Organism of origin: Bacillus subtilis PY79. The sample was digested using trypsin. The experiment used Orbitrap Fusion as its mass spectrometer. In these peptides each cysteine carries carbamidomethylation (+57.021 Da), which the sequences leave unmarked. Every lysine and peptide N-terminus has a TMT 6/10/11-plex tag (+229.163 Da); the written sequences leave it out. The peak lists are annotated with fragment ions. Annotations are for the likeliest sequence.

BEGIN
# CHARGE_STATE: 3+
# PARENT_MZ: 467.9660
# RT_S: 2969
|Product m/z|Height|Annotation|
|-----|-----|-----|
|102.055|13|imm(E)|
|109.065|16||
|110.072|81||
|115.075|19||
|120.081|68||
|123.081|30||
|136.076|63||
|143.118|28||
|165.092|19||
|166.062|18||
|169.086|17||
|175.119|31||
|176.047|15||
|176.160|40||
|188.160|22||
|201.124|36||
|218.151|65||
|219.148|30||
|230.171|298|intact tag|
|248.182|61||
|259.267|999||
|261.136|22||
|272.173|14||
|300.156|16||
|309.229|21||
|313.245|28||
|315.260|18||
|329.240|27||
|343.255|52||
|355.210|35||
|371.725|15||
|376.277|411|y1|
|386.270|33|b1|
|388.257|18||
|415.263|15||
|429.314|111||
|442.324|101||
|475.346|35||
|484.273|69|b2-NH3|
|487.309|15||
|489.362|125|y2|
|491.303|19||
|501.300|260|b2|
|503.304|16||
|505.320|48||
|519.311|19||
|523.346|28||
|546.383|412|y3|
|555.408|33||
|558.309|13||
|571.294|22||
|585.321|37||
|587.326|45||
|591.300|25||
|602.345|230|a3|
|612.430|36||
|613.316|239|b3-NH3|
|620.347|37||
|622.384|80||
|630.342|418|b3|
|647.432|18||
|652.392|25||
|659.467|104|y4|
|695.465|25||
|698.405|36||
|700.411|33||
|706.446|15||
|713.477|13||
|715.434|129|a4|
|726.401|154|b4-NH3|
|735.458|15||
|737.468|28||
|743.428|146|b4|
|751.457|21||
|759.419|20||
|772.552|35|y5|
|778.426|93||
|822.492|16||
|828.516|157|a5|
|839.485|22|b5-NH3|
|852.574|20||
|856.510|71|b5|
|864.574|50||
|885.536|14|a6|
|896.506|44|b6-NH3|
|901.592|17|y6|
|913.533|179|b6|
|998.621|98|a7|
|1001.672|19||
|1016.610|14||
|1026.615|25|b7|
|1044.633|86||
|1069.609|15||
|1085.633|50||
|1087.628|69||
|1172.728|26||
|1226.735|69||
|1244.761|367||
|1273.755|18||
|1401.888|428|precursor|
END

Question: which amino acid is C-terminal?
That is lysine (K).

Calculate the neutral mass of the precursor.
Subtract 1.00728 from the m/z and multiply the result by 3: 1400.876 Da.

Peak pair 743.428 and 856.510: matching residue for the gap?
The observed gap, 113.082, agrees with the residue mass of leucine or isoleucine (L/I), 113.084.

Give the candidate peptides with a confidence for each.
RDELLGLK
ID confidence: 99%
Also possible: none

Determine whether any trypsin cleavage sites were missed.
Cleavage was missed after R1, for a total of 1.